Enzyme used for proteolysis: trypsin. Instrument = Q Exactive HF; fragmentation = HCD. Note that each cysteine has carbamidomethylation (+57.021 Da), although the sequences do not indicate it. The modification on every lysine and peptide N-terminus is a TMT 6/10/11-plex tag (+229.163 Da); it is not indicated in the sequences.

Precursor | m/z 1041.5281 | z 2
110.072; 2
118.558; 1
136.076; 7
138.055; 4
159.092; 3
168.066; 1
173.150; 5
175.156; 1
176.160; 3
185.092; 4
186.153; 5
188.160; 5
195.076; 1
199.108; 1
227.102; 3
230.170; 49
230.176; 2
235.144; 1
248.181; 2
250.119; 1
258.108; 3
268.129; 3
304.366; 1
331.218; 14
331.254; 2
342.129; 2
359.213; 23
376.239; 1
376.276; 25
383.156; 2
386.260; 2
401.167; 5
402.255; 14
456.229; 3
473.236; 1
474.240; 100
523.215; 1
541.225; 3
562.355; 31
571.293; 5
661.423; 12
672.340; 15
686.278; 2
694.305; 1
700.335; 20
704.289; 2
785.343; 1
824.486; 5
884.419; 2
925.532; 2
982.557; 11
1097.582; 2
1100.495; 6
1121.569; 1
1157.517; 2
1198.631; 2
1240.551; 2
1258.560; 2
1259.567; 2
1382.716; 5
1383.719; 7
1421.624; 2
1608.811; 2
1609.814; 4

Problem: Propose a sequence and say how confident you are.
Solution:
1. EDPEPSTDGTYVWK - 99%

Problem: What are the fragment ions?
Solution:
b2: 474.240
tag ion: 230.170
y2: 562.355
y1: 376.276
b1: 359.213
b4: 700.335
a4: 672.340
a1: 331.218
y3: 661.423
y6: 982.557
immonium Y: 136.076
y10 isotope: 1383.719
b8: 1100.495
internal PSTD: 401.167
y4: 824.486
y10: 1382.716
b3: 571.293
internal PS: 185.092
b2-H2O: 456.229
internal PE: 227.102
immonium W: 159.092
b11: 1421.624
internal DPE: 342.129
y12: 1608.811
y7: 1097.582
y8: 1198.631
b9: 1157.517
b6: 884.419
b10 isotope: 1259.567
y5: 925.532
b10: 1258.560
b10-H2O: 1240.551
internal PE-CO: 199.108

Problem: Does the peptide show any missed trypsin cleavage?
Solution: The peptide contains none.

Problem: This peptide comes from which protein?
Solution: Prenylcysteine oxidase 1 (PCYOX1, Q9UHG3), residues 393 to 406.